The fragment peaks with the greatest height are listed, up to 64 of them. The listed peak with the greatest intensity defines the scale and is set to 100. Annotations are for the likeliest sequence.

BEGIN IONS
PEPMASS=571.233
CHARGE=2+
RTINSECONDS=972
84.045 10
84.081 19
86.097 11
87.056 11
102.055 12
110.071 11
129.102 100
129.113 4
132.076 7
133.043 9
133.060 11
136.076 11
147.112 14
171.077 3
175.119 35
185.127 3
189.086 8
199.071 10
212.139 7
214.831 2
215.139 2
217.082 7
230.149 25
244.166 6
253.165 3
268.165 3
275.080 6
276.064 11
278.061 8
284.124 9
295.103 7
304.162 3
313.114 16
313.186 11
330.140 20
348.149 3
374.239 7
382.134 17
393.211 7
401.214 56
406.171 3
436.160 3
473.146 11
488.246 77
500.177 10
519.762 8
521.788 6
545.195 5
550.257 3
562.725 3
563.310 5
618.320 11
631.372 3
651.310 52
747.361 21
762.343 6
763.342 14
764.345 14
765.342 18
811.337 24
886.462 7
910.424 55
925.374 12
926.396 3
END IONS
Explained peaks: 175.119 -> y1, 304.162 -> y2, 401.214 -> y3, 488.246 -> y4, 651.310 -> y5, 811.337 -> y6, 406.171 -> y6++, 925.374 -> y7, 217.082 -> b2, 199.071 -> b2-H2O, 313.114 -> b3-H2O, 473.146 -> b4-H2O, 102.055 -> a1, 189.086 -> a2, 562.725 -> prec-NH3++, 84.045 -> immonium E-H2O, 87.056 -> immonium N, 129.113 -> immonium R, 133.043 -> immonium C(cam), 136.076 -> immonium Y
Call: ESNC(+57.02)YSPER
Confidence: 0.99
Chemical formula: C45H68N14O19S | Calculated monoisotopic mass: 1140.4506 Da | Explained intensity: 42% | Backbone bonds with an ion: 7 of 8 | Protein match: Clathrin heavy chain (100114717, A0A7M7LK07) | Protein positions: 750-758 | Protein's organism: Nasonia vitripennis | Precursor neutral mass: 1140.451 Da

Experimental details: Species: Nasonia vitripennis. Digest: trypsin. For these measurements the instrument was Q Exactive HF.